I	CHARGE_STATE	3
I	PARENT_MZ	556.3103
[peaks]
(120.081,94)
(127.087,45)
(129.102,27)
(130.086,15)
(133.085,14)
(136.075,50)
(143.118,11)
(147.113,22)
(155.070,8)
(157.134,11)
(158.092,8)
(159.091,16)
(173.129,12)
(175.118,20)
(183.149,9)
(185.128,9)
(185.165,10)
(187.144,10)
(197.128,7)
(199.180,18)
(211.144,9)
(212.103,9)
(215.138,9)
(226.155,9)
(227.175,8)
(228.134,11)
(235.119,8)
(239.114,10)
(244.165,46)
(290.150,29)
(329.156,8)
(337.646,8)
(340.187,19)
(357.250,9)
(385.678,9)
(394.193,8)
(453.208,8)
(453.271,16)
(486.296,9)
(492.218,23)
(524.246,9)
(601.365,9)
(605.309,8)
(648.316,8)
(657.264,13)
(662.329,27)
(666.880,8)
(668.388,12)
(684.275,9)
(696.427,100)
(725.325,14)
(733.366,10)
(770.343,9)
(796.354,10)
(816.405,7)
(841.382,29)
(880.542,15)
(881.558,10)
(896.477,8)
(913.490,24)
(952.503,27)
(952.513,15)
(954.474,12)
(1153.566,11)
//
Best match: K(carb)YSDHIALPIELPK
Match confidence: probable, 85%
Modifications: carbamylation on K1; Precursor error: +0.0 ppm; Matched intensity: 41%; Neutral mass: 1665.909 Da
Ion assignments: 147.113 is y1, 244.165 is y2, 357.250 is y3, 486.296 is y4, 696.427 is y6, 880.542 is y8, 666.880 is y12²⁺, 337.646 is b5²⁺, 394.193 is b6²⁺, 129.102 is y1-H2O, 130.086 is y1-NH3, 226.155 is y2-H2O, 657.264 is b5-NH3, 770.343 is b6-NH3, 385.678 is b6-NH3²⁺, 841.382 is b7-NH3, 954.474 is b8-NH3, 340.187 is PIE internal, 453.208 is SDHI internal, 453.271 is LPIE internal, 136.075 is immonium Y

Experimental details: The analysed material came from Pseudomonas aeruginosa BWHPSA046. Sample conditions: strain: PAO1; material: total cell lysate; extract: streptavidin enrichment of desthiobiotin-clicked proteins. enzyme=trypsin. Instrument: Q Exactive Plus. Charge deconvolution was applied to those fragments whose charge was readable.